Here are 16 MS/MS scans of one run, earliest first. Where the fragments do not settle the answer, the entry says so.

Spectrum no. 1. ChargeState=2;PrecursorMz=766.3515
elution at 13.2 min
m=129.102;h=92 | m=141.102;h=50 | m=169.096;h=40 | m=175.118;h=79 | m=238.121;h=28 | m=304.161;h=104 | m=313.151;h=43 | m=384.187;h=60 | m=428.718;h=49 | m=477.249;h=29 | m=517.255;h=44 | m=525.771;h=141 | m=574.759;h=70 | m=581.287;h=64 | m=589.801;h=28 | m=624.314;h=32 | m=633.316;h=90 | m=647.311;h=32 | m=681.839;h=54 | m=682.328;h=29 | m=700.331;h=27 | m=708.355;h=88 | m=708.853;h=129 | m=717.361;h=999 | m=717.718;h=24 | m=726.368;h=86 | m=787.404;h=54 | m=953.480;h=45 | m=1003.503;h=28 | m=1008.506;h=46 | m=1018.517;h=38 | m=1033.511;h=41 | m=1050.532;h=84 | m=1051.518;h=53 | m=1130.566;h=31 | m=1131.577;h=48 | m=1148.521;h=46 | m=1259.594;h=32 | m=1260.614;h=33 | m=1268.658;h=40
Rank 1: APSQPPS(+79.97)PTREER
Match probability: 0.99
Precursor neutral mass: 1530.688 Da
Marked peaks: y1 at 175.118 | y2 at 304.161 | y6 at 787.404 | y9(2+) at 574.759 | b2 at 169.096 | b4 at 384.187 | y7-H3PO4(2+) at 428.718 | y8-H3PO4 at 953.480 | y9-H3PO4 at 1050.532 | y9-H3PO4(2+) at 525.771 | y10-H3PO4(2+) at 589.801 | y11-H3PO4(2+) at 633.316 | y12-H3PO4(2+) at 681.839 | b3-H2O at 238.121 | b7-H3PO4 at 647.311 | b11-H3PO4 at 1130.566 | b12-H3PO4 at 1259.594 | a2 at 141.102 | precursor-H3PO4(2+) at 717.361 | internal-PSQ at 313.151

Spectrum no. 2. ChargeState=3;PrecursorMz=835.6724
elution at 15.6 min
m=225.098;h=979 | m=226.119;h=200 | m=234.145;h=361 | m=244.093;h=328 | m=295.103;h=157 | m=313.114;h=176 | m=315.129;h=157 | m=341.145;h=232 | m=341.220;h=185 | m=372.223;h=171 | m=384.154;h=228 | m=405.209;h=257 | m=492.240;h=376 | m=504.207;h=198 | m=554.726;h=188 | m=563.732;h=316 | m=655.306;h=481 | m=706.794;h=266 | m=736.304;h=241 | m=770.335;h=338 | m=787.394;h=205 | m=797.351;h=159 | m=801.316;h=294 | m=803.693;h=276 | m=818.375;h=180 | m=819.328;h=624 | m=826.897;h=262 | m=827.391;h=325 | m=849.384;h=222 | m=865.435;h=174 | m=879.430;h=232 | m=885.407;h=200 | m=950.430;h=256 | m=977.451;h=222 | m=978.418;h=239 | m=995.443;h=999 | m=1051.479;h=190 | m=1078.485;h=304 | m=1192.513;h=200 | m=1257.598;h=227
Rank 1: HSGFSTSDHSTANT(+79.97)PQDYSGNSK
Match probability: 0.35
Alternatives: HSGFSTSDHS(+79.97)TANTPQDYSGNSK (prob. 0.30); HSGFSTSDHST(+79.97)ANTPQDYSGNSK (prob. 0.15)
The fragments leave the site open.
Precursor neutral mass: 2503.995 Da
Marked peaks under the best match: y2 at 234.145 | y4 at 405.209 | y5 at 492.240 | y6 at 655.306 | y7 at 770.335 | y9 at 995.443 | b2 at 225.098 | b8 at 819.328 | y9-NH3 at 978.418 | y10-H3PO4 at 1078.485 | y11-H3PO4 at 1192.513 | b8-H2O at 801.316 | b11-H2O(2+) at 563.732 | b14-H3PO4(2+) at 706.794 | internal-PQ at 226.119 | internal-QD at 244.093 | internal-PQD at 341.145 | internal-PQDY at 504.207

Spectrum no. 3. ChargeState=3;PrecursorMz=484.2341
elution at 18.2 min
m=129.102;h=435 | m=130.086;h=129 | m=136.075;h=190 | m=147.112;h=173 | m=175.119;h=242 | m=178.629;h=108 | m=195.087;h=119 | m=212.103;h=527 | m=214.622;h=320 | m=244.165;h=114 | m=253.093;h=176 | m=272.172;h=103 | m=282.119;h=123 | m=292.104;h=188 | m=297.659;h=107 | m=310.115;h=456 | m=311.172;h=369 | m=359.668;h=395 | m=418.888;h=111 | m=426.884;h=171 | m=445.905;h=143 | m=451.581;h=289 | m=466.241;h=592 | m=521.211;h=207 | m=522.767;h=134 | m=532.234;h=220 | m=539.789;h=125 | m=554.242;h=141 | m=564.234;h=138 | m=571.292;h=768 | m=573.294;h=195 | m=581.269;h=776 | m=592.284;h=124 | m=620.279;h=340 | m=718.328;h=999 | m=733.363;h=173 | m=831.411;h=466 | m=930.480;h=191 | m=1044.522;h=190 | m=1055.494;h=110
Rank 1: DGHPNVLHDYQR
Match probability: 0.99
Precursor neutral mass: 1449.680 Da
Marked peaks: y1 at 175.119 | y3 at 466.241 | y4 at 581.269 | y5 at 718.328 | y5(2+) at 359.668 | y6 at 831.411 | y7 at 930.480 | y8 at 1044.522 | y8(2+) at 522.767 | y9(2+) at 571.292 | y10(3+) at 426.884 | b3 at 310.115 | b5 at 521.211 | b6 at 620.279 | b7 at 733.363 | b3-H2O at 292.104 | a3 at 282.119 | a6 at 592.284 | internal-GH at 195.087 | internal-PN at 212.103 | internal-HD at 253.093 | internal-PNV at 311.172 | imm Y at 136.075

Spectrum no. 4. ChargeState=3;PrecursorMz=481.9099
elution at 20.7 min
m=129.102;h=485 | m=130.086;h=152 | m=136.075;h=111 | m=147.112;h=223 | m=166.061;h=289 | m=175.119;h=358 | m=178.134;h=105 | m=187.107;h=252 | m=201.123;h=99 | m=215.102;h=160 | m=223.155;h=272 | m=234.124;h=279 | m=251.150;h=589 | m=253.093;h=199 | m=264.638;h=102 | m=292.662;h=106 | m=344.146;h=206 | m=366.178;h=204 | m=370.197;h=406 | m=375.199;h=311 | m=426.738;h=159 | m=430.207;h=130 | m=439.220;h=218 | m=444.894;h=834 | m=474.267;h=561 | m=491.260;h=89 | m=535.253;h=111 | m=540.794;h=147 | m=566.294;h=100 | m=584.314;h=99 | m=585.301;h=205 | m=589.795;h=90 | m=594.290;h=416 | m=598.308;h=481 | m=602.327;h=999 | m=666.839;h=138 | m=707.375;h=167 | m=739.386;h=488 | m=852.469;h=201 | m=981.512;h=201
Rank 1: DRFHEQFHSLK
Match probability: 0.60
Alternatives: GVNTGAVGSYIYDK (prob. 0.05)
Different peptides fit this precursor.
Precursor neutral mass: 1442.708 Da
Marked peaks under the best match: y1 at 147.112 | y1-H2O at 129.102 | y1-NH3 at 130.086
Apparently also in the isolation window: LHDVELHQVAER (3+, m/z 482.59): y1 at 175.119 | b2 at 251.150 | b3 at 366.178 | y3 at 375.199 | y4 at 474.267 | b5 at 594.290 | y5 at 602.327 | b6 at 707.375 | y6 at 739.386 | y7 at 852.469 | y8 at 981.512

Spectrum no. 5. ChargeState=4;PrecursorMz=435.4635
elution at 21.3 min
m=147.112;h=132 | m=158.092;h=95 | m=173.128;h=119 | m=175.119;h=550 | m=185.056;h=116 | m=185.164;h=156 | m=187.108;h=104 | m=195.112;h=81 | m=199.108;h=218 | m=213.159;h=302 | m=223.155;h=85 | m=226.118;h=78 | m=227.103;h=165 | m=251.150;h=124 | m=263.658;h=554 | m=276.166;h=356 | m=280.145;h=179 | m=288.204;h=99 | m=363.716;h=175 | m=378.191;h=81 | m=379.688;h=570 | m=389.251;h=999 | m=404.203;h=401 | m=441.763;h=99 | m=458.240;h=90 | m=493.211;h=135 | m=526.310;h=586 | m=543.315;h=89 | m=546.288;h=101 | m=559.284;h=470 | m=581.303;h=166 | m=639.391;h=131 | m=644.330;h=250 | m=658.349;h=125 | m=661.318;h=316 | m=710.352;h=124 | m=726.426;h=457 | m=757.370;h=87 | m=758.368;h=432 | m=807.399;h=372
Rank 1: DNHKDC(+57.02)SGVSLHLTR
Match probability: 0.99
Precursor neutral mass: 1737.825 Da
Marked peaks: y1 at 175.119 | y2 at 276.166 | y3 at 389.251 | y4 at 526.310 | y4(2+) at 263.658 | y5 at 639.391 | y6 at 726.426 | y6(2+) at 363.716 | y8(2+) at 441.763 | y12(3+) at 458.240 | y1-NH3 at 158.092 | internal-VS at 187.108 | internal-LH-CO at 223.155 | internal-LH at 251.150

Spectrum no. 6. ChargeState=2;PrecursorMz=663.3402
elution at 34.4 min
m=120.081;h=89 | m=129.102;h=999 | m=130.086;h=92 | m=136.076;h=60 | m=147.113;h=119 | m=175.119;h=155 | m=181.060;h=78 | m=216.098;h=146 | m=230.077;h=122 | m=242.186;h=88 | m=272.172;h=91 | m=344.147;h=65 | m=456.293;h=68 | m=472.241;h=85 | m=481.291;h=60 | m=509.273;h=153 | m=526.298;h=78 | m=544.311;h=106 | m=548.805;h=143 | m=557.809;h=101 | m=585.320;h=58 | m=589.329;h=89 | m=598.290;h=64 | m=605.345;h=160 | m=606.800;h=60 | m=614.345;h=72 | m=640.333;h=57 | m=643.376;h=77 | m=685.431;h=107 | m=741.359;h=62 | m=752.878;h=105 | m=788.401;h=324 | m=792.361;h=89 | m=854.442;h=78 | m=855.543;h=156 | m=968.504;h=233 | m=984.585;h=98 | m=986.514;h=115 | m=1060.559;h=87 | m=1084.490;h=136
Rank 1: IKDDIVSS(+79.97)LQK
Match probability: 0.65
Alternatives: IKDDIVS(+79.97)SLQK (prob. 0.35)
The fragments leave the site open.
Precursor neutral mass: 1324.666 Da
Marked peaks under the best match: y1 at 147.113 | y6 at 741.359 | y7 at 854.442 | y9 at 1084.490 | y10(2+) at 606.800 | b2 at 242.186 | b4 at 472.241 | b5 at 585.320 | y1-H2O at 129.102 | y1-NH3 at 130.086 | y5-H3PO4 at 544.311 | y6-H3PO4 at 643.376 | y9-H3PO4 at 986.514 | y10-H3PO4(2+) at 557.809 | y10-NH3(2+) at 598.290 | precursor-H3PO4(2+) at 614.345 | internal-DDI at 344.147

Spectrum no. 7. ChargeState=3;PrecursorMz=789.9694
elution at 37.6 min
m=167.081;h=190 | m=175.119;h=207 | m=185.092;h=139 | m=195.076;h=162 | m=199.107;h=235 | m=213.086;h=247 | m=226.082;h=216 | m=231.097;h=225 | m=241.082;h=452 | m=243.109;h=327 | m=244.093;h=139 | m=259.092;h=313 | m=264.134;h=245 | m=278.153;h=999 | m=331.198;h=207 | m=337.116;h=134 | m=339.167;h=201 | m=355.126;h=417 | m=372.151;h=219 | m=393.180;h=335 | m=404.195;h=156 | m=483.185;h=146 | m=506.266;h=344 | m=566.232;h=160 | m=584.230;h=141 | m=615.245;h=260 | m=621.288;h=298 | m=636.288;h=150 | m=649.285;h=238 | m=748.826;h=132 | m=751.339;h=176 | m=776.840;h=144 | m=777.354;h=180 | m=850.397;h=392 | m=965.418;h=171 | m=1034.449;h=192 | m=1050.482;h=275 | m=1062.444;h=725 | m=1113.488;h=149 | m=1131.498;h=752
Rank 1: EENQTGPTTT(+79.97)PS(+79.97)DTQDLDMK
Match probability: 0.35
Alternatives: EENQTGPT(+79.97)TTPS(+79.97)DTQDLDMK (prob. 0.30); EENQTGPTT(+79.97)TPS(+79.97)DTQDLDMK (prob. 0.10); EENQT(+79.97)GPTTTPS(+79.97)DTQDLDMK (prob. 0.10)
The fragments leave the site open.
Precursor neutral mass: 2366.886 Da
Marked peaks under the best match: y2 at 278.153 | y3 at 393.180 | y4 at 506.266 | y5 at 621.288 | y7 at 850.397 | y8 at 965.418 | y10(2+) at 615.245 | b2 at 259.092 | y9-H3PO4 at 1034.449 | y10-H3PO4 at 1131.498 | b2-H2O at 241.082 | b3-H2O at 355.126 | b4-H2O at 483.185 | b5-H2O at 584.230 | a2 at 231.097 | internal-PT at 199.107 | internal-EN-H2O at 226.082 | internal-NQ at 243.109 | internal-EN at 244.093 | internal-ENQ at 372.151

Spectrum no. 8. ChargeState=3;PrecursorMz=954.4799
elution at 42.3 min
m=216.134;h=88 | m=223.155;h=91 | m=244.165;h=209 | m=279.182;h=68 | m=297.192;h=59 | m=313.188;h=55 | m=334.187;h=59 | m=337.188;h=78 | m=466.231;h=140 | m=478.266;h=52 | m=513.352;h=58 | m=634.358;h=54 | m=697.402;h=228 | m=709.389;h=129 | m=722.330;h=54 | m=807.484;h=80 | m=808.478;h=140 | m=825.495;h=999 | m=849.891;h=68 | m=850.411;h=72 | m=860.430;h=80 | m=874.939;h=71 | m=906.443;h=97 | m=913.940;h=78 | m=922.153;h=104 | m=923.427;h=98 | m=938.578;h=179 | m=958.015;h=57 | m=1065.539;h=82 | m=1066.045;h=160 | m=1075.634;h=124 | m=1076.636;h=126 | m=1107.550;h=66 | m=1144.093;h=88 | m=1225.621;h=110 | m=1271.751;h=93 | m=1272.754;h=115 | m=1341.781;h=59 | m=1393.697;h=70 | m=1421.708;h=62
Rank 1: KSVYGVTDETQSQS(+79.97)PVHIPSQPIRK
Match probability: 0.60
Alternatives: KSVYGVTDETQS(+79.97)QSPVHIPSQPIRK (prob. 0.15); KSVYGVT(+79.97)DETQSQSPVHIPSQPIRK (prob. 0.10)
The fragments leave the site open.
Precursor neutral mass: 2860.418 Da
Marked peaks under the best match: y4 at 513.352 | y7 at 825.495 | y8 at 938.578 | y9 at 1075.634 | y11 at 1271.751 | b2 at 216.134 | b4 at 478.266 | b6 at 634.358 | y7-H2O at 807.484 | y7-NH3 at 808.478 | y19-H3PO4(2+) at 1065.539 | b3-H2O at 297.192 | internal-PVH at 334.187 | y19-H3PO4(2+)+i at 1066.045 | y9+i at 1076.636 | y11+i at 1272.754

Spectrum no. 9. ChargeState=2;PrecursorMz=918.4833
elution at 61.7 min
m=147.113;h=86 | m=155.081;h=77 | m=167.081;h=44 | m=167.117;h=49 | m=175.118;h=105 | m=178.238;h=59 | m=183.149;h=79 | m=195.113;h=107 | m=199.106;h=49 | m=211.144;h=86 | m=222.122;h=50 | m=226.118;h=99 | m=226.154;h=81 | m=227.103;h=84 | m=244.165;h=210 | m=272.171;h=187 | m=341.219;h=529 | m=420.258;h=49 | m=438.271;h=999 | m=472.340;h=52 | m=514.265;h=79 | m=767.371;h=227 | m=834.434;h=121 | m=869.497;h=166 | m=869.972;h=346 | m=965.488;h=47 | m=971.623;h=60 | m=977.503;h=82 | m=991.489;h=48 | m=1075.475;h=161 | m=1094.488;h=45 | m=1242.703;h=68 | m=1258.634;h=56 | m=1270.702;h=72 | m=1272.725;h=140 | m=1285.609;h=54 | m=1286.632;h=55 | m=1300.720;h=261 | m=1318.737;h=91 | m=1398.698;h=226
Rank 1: LDERPSS(+79.97)PIPLLPPPK
Match probability: 0.70
Alternatives: LDERPS(+79.97)SPIPLLPPPK (prob. 0.15)
The fragments leave the site open.
Precursor neutral mass: 1834.952 Da
Marked peaks under the best match: y1 at 147.113 | y2 at 244.165 | y3 at 341.219 | y4 at 438.271 | y9 at 971.623 | b4 at 514.265 | b9 at 1075.475 | b11 at 1285.609 | b12 at 1398.698 | y2-H2O at 226.154 | y4-H2O at 420.258 | b7-H3PO4 at 767.371 | b9-H3PO4 at 977.503 | b12-H3PO4 at 1300.720 | precursor-H3PO4(2+) at 869.497 | internal-PP-CO at 167.117 | internal-PI-CO at 183.149 | internal-PP at 195.113 | internal-PI at 211.144

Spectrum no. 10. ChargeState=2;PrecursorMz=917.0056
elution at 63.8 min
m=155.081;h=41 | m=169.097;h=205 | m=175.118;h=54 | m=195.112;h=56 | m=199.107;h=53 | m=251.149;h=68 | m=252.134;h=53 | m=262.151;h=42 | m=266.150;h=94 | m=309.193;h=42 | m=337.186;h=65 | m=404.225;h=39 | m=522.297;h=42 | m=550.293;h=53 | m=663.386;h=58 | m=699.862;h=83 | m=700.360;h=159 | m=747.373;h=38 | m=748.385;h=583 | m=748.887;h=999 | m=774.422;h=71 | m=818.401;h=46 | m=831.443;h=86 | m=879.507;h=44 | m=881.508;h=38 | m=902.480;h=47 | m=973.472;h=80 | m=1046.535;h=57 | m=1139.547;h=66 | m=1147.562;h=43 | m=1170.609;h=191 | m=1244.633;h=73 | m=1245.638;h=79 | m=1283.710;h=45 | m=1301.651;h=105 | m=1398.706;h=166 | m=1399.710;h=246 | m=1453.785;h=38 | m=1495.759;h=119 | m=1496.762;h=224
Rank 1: HLEGLLPVGVPTTDTQR
Match probability: 0.90
Precursor neutral mass: 1831.997 Da
Marked peaks: y1 at 175.118 | y3 at 404.225 | y7 at 818.401 | y11 at 1170.609 | y12 at 1283.710 | y14 at 1453.785 | b2 at 251.149 | b5 at 550.293 | b6 at 663.386

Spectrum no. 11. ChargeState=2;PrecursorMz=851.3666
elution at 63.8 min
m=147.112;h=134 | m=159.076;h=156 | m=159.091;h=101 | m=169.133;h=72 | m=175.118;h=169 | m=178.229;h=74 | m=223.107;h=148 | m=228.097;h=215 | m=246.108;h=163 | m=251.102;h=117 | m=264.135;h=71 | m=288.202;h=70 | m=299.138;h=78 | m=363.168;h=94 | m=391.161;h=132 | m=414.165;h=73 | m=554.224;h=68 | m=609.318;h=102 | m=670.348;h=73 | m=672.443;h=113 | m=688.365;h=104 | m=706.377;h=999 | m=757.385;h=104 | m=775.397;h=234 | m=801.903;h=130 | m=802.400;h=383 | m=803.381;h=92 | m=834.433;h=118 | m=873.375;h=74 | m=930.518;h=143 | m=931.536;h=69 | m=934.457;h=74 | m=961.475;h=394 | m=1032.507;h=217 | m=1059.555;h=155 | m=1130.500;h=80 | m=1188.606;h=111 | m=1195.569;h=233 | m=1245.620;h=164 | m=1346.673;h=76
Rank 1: SASYYAWS(+79.97)PPTTYK
Match probability: 0.99
Precursor neutral mass: 1700.719 Da
Marked peaks: y1 at 147.112 | y5 at 609.318 | y6 at 706.377 | y7 at 873.375 | y9 at 1130.500 | b2 at 159.076 | b3 at 246.108 | y6-H2O at 688.365 | y7-H3PO4 at 775.397 | y8-H3PO4 at 961.475 | y9-H3PO4 at 1032.507 | y10-H3PO4 at 1195.569 | b3-H2O at 228.097 | b4-H2O at 391.161 | b5-H2O at 554.224 | internal-SY-CO at 223.107 | internal-SY at 251.102 | internal-SYY at 414.165 | imm W at 159.091

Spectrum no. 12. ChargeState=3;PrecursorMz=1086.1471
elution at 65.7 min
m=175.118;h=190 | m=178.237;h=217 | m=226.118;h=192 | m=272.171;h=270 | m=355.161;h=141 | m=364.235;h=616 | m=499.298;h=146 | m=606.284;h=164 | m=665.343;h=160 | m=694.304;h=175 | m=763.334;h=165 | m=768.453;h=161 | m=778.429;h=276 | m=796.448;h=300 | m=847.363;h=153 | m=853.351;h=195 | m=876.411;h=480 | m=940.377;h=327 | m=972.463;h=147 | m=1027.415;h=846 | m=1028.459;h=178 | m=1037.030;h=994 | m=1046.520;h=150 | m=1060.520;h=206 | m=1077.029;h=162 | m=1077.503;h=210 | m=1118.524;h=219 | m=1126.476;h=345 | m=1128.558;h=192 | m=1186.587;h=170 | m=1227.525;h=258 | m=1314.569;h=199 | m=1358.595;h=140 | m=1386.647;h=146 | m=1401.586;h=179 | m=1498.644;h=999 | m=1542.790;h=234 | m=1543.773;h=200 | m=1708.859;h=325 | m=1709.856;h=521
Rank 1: RWS(+79.97)LASLPSSGYGTNTPSSTVSSSC(+57.02)SSQER
Match probability: 0.85
Precursor neutral mass: 3255.419 Da
Marked peaks: y1 at 175.118 | y5 at 606.284 | y7 at 853.351 | y8 at 940.377 | y9 at 1027.415 | y10 at 1126.476 | y11 at 1227.525 | y12 at 1314.569 | y13 at 1401.586 | y14 at 1498.644 | b5 at 694.304 | b6-H2O at 763.334 | b7-H3PO4 at 796.448 | b7-H2O at 876.411

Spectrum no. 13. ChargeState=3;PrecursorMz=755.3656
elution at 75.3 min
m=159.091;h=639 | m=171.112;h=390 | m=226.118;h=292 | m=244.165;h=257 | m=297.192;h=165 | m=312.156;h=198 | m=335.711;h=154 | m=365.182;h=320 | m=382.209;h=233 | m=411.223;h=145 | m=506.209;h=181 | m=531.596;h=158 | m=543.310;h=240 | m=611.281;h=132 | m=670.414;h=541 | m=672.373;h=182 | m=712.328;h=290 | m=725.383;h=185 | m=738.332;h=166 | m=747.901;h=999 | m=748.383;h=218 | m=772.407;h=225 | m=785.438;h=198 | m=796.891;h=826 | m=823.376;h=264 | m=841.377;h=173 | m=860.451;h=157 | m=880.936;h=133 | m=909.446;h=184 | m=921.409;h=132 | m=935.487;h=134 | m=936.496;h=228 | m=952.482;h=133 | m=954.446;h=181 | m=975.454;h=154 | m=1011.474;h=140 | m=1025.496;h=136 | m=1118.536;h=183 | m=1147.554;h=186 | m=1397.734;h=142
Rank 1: VAEQTFIKDDYLETLSS(+79.97)PK
Match probability: 0.70
Alternatives: VAEQTFIKDDYLETLS(+79.97)SPK (prob. 0.15)
The fragments leave the site open.
Precursor neutral mass: 2263.075 Da
Marked peaks under the best match: y2 at 244.165 | y5 at 611.281 | y6 at 712.328 | y7 at 841.377 | y8 at 954.446 | y12(2+) at 738.332 | b2 at 171.112 | b10 at 1147.554 | y7-H2O at 823.376
Apparently also in the isolation window: GPAVGIDLGTTYSC(+57.02)VGVFQHGK (3+, m/z 755.04): b3 at 226.118 | b5 at 382.209 | y7 at 772.407 | y10 at 1118.536

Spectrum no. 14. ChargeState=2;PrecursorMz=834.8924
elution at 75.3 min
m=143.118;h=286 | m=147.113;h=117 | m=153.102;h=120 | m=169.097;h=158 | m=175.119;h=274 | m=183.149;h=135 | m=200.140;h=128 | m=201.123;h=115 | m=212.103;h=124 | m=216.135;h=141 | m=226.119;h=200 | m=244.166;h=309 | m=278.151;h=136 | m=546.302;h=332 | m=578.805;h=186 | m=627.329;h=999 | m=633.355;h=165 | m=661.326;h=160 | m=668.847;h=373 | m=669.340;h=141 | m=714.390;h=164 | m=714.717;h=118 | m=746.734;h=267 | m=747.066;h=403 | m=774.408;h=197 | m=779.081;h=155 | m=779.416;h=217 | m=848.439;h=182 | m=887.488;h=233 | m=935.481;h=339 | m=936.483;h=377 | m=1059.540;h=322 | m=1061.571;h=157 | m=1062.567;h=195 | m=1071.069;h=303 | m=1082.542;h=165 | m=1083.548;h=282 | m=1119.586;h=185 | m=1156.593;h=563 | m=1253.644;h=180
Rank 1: FST(+79.97)PPGDLLDGGLSGR
Match probability: 0.85
Alternatives: FS(+79.97)TPPGDLLDGGLSGR (prob. 0.05)
The fragments leave the site open.
Precursor neutral mass: 1667.770 Da
Marked peaks under the best match: y1 at 175.119 | y6 at 546.302 | y7 at 661.326 | y8 at 774.408 | y9 at 887.488 | y11 at 1059.540 | y12 at 1156.593 | y12(2+) at 578.805 | y13 at 1253.644 | y13(2+) at 627.329 | y14-H3PO4(2+) at 668.847

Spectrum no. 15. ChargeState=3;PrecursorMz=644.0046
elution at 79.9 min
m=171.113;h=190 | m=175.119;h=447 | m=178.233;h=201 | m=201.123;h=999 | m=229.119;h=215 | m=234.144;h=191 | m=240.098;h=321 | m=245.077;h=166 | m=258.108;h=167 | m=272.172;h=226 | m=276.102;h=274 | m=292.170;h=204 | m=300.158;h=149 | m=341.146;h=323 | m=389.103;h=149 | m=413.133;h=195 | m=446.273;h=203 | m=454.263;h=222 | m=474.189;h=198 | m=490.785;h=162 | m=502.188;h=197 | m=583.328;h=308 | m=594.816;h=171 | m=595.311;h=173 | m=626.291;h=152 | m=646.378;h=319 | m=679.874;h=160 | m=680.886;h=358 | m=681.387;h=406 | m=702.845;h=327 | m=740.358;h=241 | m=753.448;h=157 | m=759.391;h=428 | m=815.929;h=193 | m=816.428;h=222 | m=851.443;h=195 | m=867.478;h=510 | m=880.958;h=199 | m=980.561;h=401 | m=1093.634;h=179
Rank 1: EQTLS(+79.97)PTIINGLHSIAR
Match probability: 0.90
Precursor neutral mass: 1928.992 Da
Marked peaks: y1 at 175.119 | y4 at 446.273 | y5 at 583.328 | y5(2+) at 292.170 | y8 at 867.478 | y9 at 980.561 | y9(2+) at 490.785 | y10 at 1093.634 | y12(2+) at 646.378 | b2 at 258.108 | y13-H3PO4(2+) at 680.886 | b2-H2O at 240.098 | b3-H2O at 341.146 | y13-H3PO4(2+)+i at 681.387

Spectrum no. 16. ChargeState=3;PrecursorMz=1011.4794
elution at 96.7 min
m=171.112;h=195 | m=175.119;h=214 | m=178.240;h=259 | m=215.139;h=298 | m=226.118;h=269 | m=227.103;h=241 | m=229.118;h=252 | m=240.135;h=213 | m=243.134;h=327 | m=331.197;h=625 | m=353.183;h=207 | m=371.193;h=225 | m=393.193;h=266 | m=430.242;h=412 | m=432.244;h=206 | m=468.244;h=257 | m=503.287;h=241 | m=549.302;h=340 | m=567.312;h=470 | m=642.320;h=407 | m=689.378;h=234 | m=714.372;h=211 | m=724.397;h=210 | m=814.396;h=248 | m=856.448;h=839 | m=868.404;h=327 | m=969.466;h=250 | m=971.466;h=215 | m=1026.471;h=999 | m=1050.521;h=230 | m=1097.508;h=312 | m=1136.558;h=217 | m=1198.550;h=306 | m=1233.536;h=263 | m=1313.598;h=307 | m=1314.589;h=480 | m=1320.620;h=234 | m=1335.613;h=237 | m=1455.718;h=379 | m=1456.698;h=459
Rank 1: KEIEVDSS(+79.97)PSVLEILDTAGTEQFASMR
Match probability: 0.60
Alternatives: KEIEVDS(+79.97)SPSVLEILDTAGTEQFASMR (prob. 0.25); KEIEVDSSPS(+79.97)VLEILDTAGTEQFASMR (prob. 0.05)
The fragments leave the site open.
Precursor neutral mass: 3031.416 Da
Marked peaks under the best match: y1 at 175.119 | y3 at 393.193 | y7 at 868.404 | y9 at 1026.471 | y10 at 1097.508 | y11 at 1198.550 | y12 at 1313.598 | b6 at 714.372 | b24(2+) at 1320.620 | b2-H2O at 240.135 | b11-H2O at 1233.536

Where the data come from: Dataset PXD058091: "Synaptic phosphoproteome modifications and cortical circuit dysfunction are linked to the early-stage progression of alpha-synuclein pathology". Biological source: Mus musculus. Mice were injected in the cortex or striatum with mouse alpha-synuclein preformed fibrils (PFFs) or monomeric alpha-synuclein as control to model early synucleinopathy. Phosphoproteomics of sensorimotor cortex homogenates 3 months post-injection compares PFF- versus monomer-injected animals for each injection site. enzyme=trypsin. The mass spectrometer used was Orbitrap Fusion Lumos, with HCD as the fragmentation method.